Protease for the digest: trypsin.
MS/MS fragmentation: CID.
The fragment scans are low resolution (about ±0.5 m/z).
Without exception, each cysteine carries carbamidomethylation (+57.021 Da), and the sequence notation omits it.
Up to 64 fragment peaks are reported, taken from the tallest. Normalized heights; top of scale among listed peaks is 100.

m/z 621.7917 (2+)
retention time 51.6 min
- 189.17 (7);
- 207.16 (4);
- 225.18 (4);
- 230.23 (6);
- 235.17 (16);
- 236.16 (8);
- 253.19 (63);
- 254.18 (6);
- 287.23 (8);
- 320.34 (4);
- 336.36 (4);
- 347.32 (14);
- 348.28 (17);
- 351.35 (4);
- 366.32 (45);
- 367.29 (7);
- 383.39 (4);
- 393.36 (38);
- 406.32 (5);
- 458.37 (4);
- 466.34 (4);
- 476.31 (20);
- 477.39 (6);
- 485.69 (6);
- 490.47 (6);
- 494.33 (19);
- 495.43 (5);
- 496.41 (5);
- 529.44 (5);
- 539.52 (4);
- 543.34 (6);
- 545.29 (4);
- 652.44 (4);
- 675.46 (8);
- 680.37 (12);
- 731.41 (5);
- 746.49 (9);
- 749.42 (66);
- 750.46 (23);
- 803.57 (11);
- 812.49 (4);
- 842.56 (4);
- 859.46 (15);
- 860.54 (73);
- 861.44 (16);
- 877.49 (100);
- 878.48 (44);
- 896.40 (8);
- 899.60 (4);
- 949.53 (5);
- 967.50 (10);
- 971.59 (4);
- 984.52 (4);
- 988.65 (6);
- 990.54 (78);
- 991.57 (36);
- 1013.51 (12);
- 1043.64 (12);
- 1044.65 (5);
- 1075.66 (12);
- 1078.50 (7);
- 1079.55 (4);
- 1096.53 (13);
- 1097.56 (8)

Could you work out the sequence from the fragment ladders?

Precursor m/z = 621.7917, charge = 2+, neutral mass = 1241.569 Da.

y series, C-terminal end first, starting from the mass of water plus a proton (19.018):
y ion 347.32: +328.30 = unidentified residues
y ion 749.42: +402.10 = unidentified residues
y ion 877.49: +128.07 = K/Q
y ion 990.54: +113.05 = L/I
The last y ion falls 252.04 short of MH+, which corresponds to a gap that fits D + H (order open)

b series, N-terminal residue first, counted from a proton (1.007):
b2 253.19: +252.18 = a gap that fits D + H (order open)
b3 366.32: +113.13 = L/I
b4 494.33: +128.01 = K/Q
b5 680.37: +186.04 = W
b7 896.40: +216.03 = a gap that fits D + T, or E + S (order open)
b8 967.50: +71.10 = A
b9 1096.53: +129.03 = E
Subtracting water and the last b ion from MH+: 128.04 = K/Q

Putting the steps together: [252.18]L(K/Q)W[216.03]AE(K/Q). This is not a full sequence. Leu and Ile weigh the same, so both are written L.

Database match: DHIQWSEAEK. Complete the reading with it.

252.18 = DH (calculated 252.086)
216.03 = SE (calculated 216.075)
Its calculated mass is 1241.568 Da, and the precursor gives 1241.569.

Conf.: very high
Fragment annotation: y7 877.49 | y8 990.54 | y6 749.42 | b2 253.19 | b3 366.32 | y7 13C 878.48 | y8 13C 991.57 | y6 13C 750.46 | y4 or b4-18 476.31 | b4 494.33 | b3-18 348.28 | b2-18 235.17 | y7-18 859.46 | y3 347.32 | b9 1096.53 | b5 680.37 | b8 967.50 | b9 13C 1097.56 | b7 896.40 | b3 13C 367.29 | b9-18 1078.50 | y6-18 731.41 | b8-18 949.53 | b4 13C 495.43 | a4 466.34 | y5-18 545.29 | a2 225.18 | a5 652.44 | y4-18 458.37